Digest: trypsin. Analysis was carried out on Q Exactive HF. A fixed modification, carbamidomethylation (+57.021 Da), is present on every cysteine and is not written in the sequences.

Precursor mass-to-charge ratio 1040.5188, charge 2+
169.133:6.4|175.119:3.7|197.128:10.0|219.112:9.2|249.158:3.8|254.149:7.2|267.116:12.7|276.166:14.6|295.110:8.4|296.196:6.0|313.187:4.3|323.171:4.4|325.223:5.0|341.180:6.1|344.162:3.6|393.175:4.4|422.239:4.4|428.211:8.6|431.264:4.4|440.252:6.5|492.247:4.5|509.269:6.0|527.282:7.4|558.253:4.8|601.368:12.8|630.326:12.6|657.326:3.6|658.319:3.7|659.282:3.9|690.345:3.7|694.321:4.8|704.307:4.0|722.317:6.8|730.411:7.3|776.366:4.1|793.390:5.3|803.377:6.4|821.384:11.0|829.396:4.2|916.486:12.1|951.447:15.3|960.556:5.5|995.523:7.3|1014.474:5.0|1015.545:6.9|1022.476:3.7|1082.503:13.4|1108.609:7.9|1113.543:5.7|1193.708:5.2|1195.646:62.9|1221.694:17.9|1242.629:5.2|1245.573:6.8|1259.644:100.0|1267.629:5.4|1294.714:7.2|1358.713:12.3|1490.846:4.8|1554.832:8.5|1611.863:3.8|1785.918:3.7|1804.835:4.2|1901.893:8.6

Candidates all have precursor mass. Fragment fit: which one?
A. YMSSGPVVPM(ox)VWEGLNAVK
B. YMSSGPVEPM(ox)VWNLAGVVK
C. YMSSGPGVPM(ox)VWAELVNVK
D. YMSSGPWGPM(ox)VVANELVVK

Selected: A, YMSSGPVVPM(ox)VWEGLNAVK. The counts of b and y ions that match are 14 for A, 6 for B, 4 for C and 4 for D.

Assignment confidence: 0.99
Ion assignments: 169.133 [internal PV-CO], 197.128 [internal PV], 254.149 [internal GPV], 267.116 [a2], 295.110 [b2], 296.196 [internal PVV], 341.180 [internal SGPV], 344.162 [internal VPM(ox)], 431.264 [y4], 601.368 [y6], 630.326 [y11++], 659.282 [internal PM(ox)VWE], 694.321 [a7], 704.307 [b7-H2O], 722.317 [b7], 730.411 [y7], 793.390 [a8], 803.377 [b8-H2O], 821.384 [b8], 916.486 [y8], 1015.545 [y9], 1195.646 [y11-CH4SO], 1242.629 [y11-NH3], 1259.644 [y11], 1294.714 [y12-CH4SO], 1358.713 [y12], 1554.832 [y14], 1611.863 [y15], 1785.918 [y17]